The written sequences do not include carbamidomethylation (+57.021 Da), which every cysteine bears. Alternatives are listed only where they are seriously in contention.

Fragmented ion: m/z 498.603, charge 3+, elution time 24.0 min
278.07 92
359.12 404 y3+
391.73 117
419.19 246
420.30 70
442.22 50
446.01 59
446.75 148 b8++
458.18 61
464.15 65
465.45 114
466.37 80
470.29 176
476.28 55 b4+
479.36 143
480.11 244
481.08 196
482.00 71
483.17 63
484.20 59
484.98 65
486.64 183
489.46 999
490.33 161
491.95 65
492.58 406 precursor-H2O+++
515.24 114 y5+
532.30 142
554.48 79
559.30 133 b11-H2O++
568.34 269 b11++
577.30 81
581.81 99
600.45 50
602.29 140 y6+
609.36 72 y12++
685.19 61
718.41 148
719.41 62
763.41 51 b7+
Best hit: IYKASSLESGVPSR (very high)
Theoretical neutral mass: 1492.7886 Da
Share of listed intensity explained: 30%
Cleavages seen: 6 of 13
Specificity: one end was not made by the enzyme

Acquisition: Sample details: run type: standard; material: synthetic tryptic peptide pool. MS2 spectra: CID, acquired on Orbitrap Fusion ETD. Expect fragment mass errors of up to 0.5 m/z. Origin: chemical peptide synthesis.